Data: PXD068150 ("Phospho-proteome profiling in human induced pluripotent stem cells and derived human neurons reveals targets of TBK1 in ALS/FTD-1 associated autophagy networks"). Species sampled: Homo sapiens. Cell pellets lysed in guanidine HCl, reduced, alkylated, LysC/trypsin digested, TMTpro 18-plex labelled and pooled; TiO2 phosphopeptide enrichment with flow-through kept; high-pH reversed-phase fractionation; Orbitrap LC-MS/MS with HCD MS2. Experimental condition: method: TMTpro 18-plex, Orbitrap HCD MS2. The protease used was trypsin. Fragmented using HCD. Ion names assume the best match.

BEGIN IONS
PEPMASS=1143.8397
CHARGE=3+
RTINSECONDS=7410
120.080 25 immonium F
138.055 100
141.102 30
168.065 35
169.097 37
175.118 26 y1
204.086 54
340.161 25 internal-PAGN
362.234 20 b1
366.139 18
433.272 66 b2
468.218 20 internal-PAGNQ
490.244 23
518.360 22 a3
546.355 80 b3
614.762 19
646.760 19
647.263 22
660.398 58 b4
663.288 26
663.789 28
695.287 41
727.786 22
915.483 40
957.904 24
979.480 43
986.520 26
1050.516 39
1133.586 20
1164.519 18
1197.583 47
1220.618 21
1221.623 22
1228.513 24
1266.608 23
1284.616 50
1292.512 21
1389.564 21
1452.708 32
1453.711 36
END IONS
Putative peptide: [TMTpro]-GAINMGDAFS[Phospho]PAPAGNQGPPPMMGMNMNNR
Match probability: 0.60
Lower-ranked matches: something else 0.40
Precursor neutral mass: 3428.497 Da